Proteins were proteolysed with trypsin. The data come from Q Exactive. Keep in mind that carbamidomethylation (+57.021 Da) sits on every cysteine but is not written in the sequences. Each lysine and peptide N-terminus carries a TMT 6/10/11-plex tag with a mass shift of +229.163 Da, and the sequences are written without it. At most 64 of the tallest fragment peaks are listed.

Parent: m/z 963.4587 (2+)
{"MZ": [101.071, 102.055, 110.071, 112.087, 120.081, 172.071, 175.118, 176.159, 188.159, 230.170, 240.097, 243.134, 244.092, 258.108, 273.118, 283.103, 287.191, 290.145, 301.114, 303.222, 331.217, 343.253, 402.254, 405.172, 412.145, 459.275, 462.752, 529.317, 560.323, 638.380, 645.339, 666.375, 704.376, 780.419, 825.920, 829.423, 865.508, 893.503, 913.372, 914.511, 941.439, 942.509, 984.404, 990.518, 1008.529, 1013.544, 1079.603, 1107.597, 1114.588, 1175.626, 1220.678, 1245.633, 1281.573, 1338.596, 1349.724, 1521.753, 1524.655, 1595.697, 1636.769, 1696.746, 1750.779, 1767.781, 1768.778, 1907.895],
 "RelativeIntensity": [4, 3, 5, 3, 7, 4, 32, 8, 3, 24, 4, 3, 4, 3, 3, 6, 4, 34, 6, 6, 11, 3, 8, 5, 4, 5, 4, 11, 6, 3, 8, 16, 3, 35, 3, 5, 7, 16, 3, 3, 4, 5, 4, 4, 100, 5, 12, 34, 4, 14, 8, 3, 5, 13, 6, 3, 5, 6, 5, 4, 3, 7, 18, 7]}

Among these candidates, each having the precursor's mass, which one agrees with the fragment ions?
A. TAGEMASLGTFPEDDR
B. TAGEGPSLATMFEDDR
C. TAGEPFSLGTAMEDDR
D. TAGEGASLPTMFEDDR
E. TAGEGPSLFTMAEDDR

Choose B, TAGEGPSLATMFEDDR. Totals of matched b and y ions: 12 for A, 20 for B, 11 for C, 17 for D and 16 for E.

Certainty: high, 99%
Peak assignments: E immonium at 102.055; R-NH3 immonium at 112.087; F immonium at 120.081; y1 at 175.118; tag ion at 230.170; internal AGE-H2O at 240.097; internal GEG at 244.092; internal AGE at 258.108; y2-NH3 at 273.118; y2 at 290.145; a1 at 303.222; b1 at 331.217; b2 at 402.254; y3 at 405.172; b3 at 459.275; b5 at 645.339; b7 at 829.423; y7 at 913.372; a8 at 914.511; b8 at 942.509; y8 at 984.404; b9 at 1013.544; b10 at 1114.588; b11 at 1245.633; y11 at 1281.573; y12 at 1338.596; b13 at 1521.753; y14 at 1524.655; y15 at 1595.697; b14 at 1636.769